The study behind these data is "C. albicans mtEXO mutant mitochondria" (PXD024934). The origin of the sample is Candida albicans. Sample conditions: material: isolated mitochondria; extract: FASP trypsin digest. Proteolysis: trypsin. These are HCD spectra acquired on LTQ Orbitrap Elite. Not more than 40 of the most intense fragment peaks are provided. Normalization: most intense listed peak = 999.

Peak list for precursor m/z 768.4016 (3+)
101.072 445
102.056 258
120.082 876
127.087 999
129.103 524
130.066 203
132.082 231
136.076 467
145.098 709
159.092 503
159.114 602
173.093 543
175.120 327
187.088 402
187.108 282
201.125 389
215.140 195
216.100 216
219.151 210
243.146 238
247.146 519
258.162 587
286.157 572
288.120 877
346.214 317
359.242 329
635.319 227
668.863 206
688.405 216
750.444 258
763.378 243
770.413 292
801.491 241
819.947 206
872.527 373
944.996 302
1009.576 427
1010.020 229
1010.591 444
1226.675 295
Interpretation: VWESYVSDSLQHALTLDALR (confident)
Modifications: none; Molecular formula: C103H159N27O33; Precursor error: +10.2 ppm; Share of listed intensity explained: 35%; Bond coverage: 10 of 19; Protein: Aminopeptidase 2 (APE2, Q59KZ1); Taxon: Candida albicans; Order taken from the database: V1-W2, S4-Y5, S7-Q11, T15-D17, A18-L19
Marked peaks: 101.072 Imm-Q; 102.056 Imm-E; 136.076 Imm-Y; 159.092 Imm-W; 175.120 y1; 258.162 a2; 286.157 b2; 359.242 y3; 688.405 y6; 770.413 y14(2+); 801.491 y7; 819.947 y15(2+); 872.527 y8; 944.996 y17(2+); 1009.576 y9